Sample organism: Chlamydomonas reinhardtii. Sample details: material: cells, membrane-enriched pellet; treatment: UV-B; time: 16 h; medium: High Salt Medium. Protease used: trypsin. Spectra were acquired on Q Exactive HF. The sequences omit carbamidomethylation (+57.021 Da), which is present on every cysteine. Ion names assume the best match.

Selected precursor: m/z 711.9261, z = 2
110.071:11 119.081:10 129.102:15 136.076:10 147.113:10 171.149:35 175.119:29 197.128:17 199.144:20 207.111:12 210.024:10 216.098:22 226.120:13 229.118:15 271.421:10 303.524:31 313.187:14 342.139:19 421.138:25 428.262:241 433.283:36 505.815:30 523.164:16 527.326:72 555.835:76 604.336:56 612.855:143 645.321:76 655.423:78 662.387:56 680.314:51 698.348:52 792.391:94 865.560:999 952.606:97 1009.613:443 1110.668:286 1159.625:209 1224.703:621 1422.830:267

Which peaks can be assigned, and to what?
y1 +R 175.119
y4 +PVG 428.262
y5 +V 527.326
y6 +K 655.423
y8 +PI 865.560
y8++ 433.283
y10 +GS 1009.613
y11 +T 1110.668
y11++ 555.835
y12 +N 1224.703
y12++ 612.855
y13++ +V 662.387
b2 +VV 199.144
b3 +N 313.187
y12-NH3++ 604.336
a2 171.149
internal-VP 197.128
internal-NT 216.098

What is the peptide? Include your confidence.
VVNTGSPIKVPVGR
Certainty: 99%

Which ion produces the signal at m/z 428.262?
The peak at m/z 428.262 belongs to y4, i.e. the last 4 residues (PVGR), charge 1+.